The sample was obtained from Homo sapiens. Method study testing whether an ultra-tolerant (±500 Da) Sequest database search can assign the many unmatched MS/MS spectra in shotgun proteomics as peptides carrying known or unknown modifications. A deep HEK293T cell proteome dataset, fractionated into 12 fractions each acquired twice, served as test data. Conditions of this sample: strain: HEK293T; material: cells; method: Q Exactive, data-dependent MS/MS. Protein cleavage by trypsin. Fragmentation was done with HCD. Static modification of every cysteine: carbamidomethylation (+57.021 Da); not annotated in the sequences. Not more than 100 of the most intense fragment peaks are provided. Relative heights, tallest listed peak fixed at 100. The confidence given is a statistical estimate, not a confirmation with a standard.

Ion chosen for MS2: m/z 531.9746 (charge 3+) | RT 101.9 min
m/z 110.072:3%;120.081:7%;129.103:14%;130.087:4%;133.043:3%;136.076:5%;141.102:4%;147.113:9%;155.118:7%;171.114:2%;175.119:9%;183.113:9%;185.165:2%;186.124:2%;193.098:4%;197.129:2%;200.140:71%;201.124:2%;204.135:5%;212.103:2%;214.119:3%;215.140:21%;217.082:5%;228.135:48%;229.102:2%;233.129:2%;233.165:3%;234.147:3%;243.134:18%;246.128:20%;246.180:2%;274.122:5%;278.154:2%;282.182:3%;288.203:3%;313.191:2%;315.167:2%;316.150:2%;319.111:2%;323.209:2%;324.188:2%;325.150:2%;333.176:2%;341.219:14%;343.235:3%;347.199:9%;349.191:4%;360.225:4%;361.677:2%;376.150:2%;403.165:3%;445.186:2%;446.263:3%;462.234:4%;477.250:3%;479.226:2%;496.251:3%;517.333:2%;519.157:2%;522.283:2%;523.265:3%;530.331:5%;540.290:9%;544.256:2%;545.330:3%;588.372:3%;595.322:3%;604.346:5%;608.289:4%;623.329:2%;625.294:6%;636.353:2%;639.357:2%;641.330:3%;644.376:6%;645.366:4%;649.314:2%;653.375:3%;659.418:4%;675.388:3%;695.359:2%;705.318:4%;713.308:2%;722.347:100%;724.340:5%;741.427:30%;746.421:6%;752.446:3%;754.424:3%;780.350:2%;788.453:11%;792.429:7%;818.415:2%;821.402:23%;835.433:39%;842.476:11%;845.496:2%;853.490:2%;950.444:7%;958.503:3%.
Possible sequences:
1. [+43.0058]-RKPDIVTPNGLNVK: 0.90
Modified residues: carbamylation on the N-terminus
Chemical formula: C69H120N22O21
Cleavages seen: 9 of 13
From protein: Glycogen [starch] synthase, muscle (GYS1, P13807)
Taxon: Homo sapiens
Measured neutral mass: 1592.902 Da
Residues whose order the peaks leave open: R1-D4, G10-L11
Interpreted peaks: y1-H2O 129.103, y1-NH3 130.087, y1 147.113, y2 246.180, y3 360.225, b4-H2O 522.283, b4-NH3 523.265, y5 530.331, b4 540.290, b5-NH3 636.353, y6 644.376, b5 653.375, y7 741.427, b6 752.446, y8 842.476, b7 853.490